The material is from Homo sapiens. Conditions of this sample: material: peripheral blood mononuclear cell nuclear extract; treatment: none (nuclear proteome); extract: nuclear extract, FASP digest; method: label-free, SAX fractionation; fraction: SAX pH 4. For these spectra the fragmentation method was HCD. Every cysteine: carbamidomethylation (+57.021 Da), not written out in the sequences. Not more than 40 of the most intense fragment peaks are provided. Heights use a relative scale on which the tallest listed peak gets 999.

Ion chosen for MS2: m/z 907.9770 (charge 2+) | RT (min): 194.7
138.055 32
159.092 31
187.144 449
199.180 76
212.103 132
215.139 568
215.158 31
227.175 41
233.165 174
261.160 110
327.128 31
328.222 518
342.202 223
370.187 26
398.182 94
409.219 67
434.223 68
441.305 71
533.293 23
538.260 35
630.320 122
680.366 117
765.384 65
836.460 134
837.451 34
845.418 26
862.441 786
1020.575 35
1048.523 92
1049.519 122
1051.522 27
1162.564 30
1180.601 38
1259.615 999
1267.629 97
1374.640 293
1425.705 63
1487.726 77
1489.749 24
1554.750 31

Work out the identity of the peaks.
409.219 -> y(3) | 538.260 -> y(4) | 765.384 -> y(7) | 862.441 -> y(8) | 1048.523 -> y(9) | 1162.564 -> y(10) | 1259.615 -> y(11) | 1374.640 -> y(12) | 1487.726 -> y(13) | 215.139 -> b(2) | 328.222 -> b(3) | 441.305 -> b(4) | 845.418 -> y(8)-NH3 | 187.144 -> a(2) | 199.180 -> IL-CO internal | 212.103 -> PN internal | 227.175 -> IL internal | 327.128 -> DPN internal | 342.202 -> LID internal | 398.182 -> PNW internal | 159.092 -> W immonium

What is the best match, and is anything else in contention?
TILIDPNWPGGLEYAR [secure, 99%]

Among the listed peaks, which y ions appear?
y3, y4, y7, y8, y9, y10, y11, y12 and y13.

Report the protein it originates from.
Protein SLFN14 (SLFN14, P0C7P3), residues 471 to 486.

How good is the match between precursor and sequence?
The calculated m/z comes out at 907.9754, for an error of +1.7 ppm.

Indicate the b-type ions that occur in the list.
b2, b3 and b4.